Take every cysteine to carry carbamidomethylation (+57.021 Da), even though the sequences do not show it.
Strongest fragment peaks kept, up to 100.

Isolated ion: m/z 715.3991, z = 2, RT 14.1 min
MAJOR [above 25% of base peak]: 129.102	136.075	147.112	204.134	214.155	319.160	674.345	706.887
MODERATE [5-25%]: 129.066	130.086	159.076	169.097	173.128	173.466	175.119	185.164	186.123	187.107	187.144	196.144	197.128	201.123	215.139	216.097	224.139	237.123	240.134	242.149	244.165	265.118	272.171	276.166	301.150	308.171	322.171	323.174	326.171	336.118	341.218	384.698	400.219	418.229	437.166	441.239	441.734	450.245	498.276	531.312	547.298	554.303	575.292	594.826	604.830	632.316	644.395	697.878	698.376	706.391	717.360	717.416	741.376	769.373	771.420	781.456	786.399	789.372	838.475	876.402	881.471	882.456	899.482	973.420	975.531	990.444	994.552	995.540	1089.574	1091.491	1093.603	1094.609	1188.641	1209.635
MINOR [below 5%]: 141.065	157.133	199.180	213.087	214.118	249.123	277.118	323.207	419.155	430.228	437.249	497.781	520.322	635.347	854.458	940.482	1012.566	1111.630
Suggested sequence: QLVNHGHILVDGK - confident, 99%
Calculated monoisotopic mass: 1428.7837 Da; Precursor error: -0.1 ppm; Intensity explained: 54%; Bonds covered: 11 of 12; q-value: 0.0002; Observed mass: 1428.784 Da
What each peak is: y1 147.11; y2 204.13; y3 319.16; y4 418.23; y5 531.31; y6 644.40; y7 781.46; y8 838.48; y9 975.53; y10 1089.57; y11 1188.64; y11++ 594.83; b2 242.15; b3 341.22; b7 786.40; b8 899.48; b8++ 450.25; b9 1012.57; b10 1111.63; y1-H2O 129.10; y1-NH3 130.09; y2-H2O 186.12; y2-NH3 187.11; y3-H2O 301.15; y4-H2O 400.22; b2-H2O 224.14; b3-H2O 323.21; b4-H2O 437.25; b5-NH3 575.29; b6-NH3 632.32; b7-NH3 769.37; b7-H2O++ 384.70; b8-H2O 881.47; b8-NH3 882.46; b8-H2O++ 441.24; b8-NH3++ 441.73; b9-H2O 994.55; b9-NH3 995.54; b9-H2O++ 497.78; b9-NH3++ 498.28; b10-NH3 1094.61; b11-NH3 1209.64; b11-H2O++ 604.83; a2 214.16; precursor-H2O++ 706.39; precursor-NH3++ 706.89; int(VN) 214.12; int(GHI) 308.17

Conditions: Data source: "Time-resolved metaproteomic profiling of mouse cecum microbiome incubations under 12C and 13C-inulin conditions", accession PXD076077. Proteins were subjected to digestion with trypsin. Spectra from Orbitrap Fusion, fragmentation method HCD.